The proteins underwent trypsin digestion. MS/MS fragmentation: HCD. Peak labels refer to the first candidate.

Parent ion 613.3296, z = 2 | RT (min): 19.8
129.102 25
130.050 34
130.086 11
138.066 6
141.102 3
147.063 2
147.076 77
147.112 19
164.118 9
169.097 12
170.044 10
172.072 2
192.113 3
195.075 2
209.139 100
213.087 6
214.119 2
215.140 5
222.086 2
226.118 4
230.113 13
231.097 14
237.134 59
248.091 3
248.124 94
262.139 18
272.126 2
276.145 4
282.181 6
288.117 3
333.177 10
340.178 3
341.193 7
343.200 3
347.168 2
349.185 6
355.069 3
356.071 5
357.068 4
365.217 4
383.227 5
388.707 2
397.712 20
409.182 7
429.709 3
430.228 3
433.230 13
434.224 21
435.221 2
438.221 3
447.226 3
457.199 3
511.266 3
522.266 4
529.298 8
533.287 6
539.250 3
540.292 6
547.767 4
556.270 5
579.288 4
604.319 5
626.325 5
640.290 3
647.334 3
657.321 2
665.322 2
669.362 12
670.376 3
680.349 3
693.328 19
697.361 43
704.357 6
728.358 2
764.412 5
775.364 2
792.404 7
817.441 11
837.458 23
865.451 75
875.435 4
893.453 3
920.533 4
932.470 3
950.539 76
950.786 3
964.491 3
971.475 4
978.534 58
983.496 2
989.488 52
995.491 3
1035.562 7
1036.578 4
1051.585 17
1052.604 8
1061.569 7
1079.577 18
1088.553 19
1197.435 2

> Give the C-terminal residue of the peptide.
Q, that is, glutamine.

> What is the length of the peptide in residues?
It has 12 residues.

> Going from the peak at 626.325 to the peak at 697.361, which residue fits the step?
Between the peaks lies a gap of 71.036, matching alanine (A), for which the residue mass is 71.037.

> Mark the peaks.
y1-NH3 at 130.050; int(AP-CO) at 141.102; y1 at 147.076; int(AP) at 169.097; int(IT) at 215.140; y2-H2O at 230.113; y2-NH3 at 231.097; y2 at 248.124; int(PAI) at 282.181; b7-H2O²⁺ at 340.178; b3 at 341.193; y3-H2O at 343.200; b7²⁺ at 349.185; int(PAIT) at 383.227; b8-H2O²⁺ at 388.707; b8²⁺ at 397.712; b9²⁺ at 433.230; b5-NH3 at 522.266; y5 at 529.298; b11²⁺ at 540.292; precursor-H2O²⁺ at 604.319; b6 at 626.325; y7-H2O at 669.362; b7 at 697.361; a9 at 837.458; b9 at 865.451; a10 at 950.539; b10 at 978.534; a11 at 1051.585; b11-H2O at 1061.569; b11 at 1079.577

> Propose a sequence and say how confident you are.
#1 SPRPTSAPAITQ, confident

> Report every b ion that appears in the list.
b3, b6, b7, b8, b9, b10 and b11.

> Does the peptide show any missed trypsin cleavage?
No.